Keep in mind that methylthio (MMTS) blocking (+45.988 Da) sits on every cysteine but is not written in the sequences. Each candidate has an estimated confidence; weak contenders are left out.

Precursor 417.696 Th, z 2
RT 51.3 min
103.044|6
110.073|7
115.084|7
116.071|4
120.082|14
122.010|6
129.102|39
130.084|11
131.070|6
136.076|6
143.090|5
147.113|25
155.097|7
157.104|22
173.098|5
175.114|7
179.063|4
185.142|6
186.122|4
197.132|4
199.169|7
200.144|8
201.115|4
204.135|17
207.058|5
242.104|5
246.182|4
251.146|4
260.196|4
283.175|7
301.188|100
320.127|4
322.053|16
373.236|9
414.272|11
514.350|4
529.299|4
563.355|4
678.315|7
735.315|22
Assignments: y1 147.113; y2 204.135; y3 301.188; y4 414.272; y5 529.299; y7 735.315; y3-H2O 283.175; a2 129.102; internal GCD 322.053
Putative IDs:
1. VGCDLPGK | secure, 99%
PTMs: only the fixed ones
Monoisotopic mass: 833.3775 Da
Explained intensity: 55%
Measured neutral mass: 833.377 Da
Order not fixed by the main ion series: G2-C3

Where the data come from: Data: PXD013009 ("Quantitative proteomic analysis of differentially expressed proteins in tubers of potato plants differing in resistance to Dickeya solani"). The specimen is from Solanum tuberosum. Sample conditions: material: tuber tissue. The digest was prepared with trypsin. Note that the instrument was Q Exactive.